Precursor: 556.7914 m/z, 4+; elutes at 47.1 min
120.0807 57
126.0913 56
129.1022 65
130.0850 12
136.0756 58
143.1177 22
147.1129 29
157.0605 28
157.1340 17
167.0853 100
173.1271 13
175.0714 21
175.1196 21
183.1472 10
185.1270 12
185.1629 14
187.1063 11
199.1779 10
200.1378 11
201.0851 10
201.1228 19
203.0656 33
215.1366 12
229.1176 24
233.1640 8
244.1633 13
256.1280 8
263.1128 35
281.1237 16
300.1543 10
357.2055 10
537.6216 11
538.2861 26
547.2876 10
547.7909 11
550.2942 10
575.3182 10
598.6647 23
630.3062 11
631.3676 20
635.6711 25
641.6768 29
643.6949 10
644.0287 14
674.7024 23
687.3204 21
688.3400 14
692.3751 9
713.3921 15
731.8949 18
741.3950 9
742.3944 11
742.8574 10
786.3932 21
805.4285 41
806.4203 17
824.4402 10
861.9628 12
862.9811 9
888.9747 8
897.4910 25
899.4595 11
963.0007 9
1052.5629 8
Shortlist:
1) SDVEAIFSKYGKIVGC(+57.02)SVHK (99%)
Modifications: carbamidomethylation on C16 | Chemical formula: C99H158N26O30S | Calculated monoisotopic mass: 2223.1358 Da | Precursor error: +0.3 ppm | Cleavages seen: 11 of 19 | From protein: Heterogeneous nuclear ribonucleoproteins C1/C2 (HNRNPC, P07910) | Species: Homo sapiens
Ions assigned:
F immonium: 120.0807
y1-H2O: 129.1022
y1-NH3: 130.0850
Y immonium: 136.0756
y1: 147.1129
a2: 175.0714
b2: 203.0656
int(VEA): 300.1543
y16 3+: 598.6647
y5: 630.3062
y17 3+: 641.6768
y18 3+: 674.7024
y6: 687.3204
y13 2+: 731.8949
y7: 786.3932
y14 2+: 805.4285
y15 2+: 861.9628
y16-NH3 2+: 888.9747
y16 2+: 897.4910
y8: 899.4595

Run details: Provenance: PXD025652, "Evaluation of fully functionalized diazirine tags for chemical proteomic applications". Sample origin: Homo sapiens. The protein sample was treated with trypsin for digestion. Spectra from Orbitrap Fusion Lumos, fragmentation method HCD.